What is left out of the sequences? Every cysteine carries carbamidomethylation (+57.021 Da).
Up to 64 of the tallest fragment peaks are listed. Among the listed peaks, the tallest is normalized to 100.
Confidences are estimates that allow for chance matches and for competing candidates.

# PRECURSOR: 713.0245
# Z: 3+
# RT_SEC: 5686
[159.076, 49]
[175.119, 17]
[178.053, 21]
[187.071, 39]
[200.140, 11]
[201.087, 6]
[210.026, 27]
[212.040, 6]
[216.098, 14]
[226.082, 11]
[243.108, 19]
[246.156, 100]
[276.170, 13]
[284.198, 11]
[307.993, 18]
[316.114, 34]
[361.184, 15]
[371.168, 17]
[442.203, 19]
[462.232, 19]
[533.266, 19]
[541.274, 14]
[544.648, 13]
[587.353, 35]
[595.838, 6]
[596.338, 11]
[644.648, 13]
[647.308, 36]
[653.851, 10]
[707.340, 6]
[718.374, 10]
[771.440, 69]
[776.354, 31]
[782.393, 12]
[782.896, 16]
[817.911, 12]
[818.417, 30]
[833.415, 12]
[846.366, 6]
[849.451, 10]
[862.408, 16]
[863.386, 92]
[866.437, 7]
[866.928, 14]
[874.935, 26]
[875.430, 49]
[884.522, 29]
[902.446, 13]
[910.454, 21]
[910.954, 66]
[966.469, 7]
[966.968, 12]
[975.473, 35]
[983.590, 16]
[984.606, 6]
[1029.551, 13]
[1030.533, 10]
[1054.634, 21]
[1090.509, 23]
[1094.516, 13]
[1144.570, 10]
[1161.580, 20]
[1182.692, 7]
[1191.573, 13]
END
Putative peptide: FKNTIDNLTNISENATN[+0.9840]AR
Certainty: 0.99
Not ruled out: -
Mods: deamidation on N17
Formula: C89H145N27O34
Theoretical neutral mass: 2136.0447 Da
Share of listed intensity explained: 33%
Protein's organism: Pseudomonas aeruginosa
Neutral mass: 2136.052 Da
Order not shown by the fragments: F1-K2, N3-N7
Fragment assignments: 175.119 [y1] | 246.156 [y2] | 361.184 [y3] | 462.232 [y4] | 533.266 [y5] | 647.308 [y6] | 776.354 [y7] | 863.386 [y8] | 1090.509 [y10] | 1191.573 [y11] | 276.170 [b2] | 833.415 [b7] | 1161.580 [b10] | 846.366 [y8-NH3] | 1029.551 [b9-H2O] | 1030.533 [b9-NH3] | 1144.570 [b10-NH3] | 707.340 [precursor-NH3+++]

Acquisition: The sample material stems from Pseudomonas aeruginosa PAO1. The study asks how Pseudomonas aeruginosa changes its proteome when it senses siderophores made by other microbes (xenosiderophores). PAO1 was grown under iron starvation with or without different xenosiderophores, and cell lysates were analysed by shotgun proteomics in biological triplicates. Experimental condition: strain: PAO1; material: cell lysate; medium: iron-starvation medium. The proteins were cleaved with trypsin. Data were collected on Q Exactive.